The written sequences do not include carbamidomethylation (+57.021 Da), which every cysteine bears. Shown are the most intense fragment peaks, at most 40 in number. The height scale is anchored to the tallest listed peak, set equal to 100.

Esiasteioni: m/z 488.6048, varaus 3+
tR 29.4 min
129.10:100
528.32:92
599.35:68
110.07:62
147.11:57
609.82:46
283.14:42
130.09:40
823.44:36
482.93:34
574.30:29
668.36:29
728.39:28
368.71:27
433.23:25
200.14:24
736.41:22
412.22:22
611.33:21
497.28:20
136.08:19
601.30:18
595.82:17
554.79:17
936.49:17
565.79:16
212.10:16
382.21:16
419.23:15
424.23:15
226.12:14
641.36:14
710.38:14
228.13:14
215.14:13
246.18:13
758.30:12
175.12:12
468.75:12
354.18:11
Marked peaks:
y1-18	129.10
y5	528.32
y6	599.35
imm. H	110.07
y1	147.11
b12^2	609.82
int. APN	283.14
y1-17	130.09
y8	823.44
precursor-17^3	482.93
b11^2	574.30
y13^2	668.36
b7	728.39
y7^2	368.71
b8^2	433.23
int. NL-28	200.14
y7	736.41
y8^2	412.22
y12^2	611.33
y10^2	497.28
b12-17^2	601.30
y11^2	554.79
b9	936.49
b11-17^2	565.79
int. PN	212.10
int. PNAV	382.21
b8-18^2	424.23
b2-17	226.12
b6	641.36
b7-18	710.38
int. NL	228.13
y2	246.18
b9^2	468.75
int. APNA	354.18
Putative peptide: KNLDGISHAPNAVK
Reliability: 0.99
Close rivals: -
Mods: none
Elemental formula: C63H106N20O20
Calculated monoisotopic mass: 1462.7892 Da
Intensity explained: 92%
From protein: Gamma-glutamyl hydrolase (GGH, Q92820)
Protein's organism: Homo sapiens
Observed mass: 1462.793 Da
Order not fixed by the main ion series: G5-I6, P10-N11

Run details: organism=Homo sapiens. The data were collected using HCD fragmentation.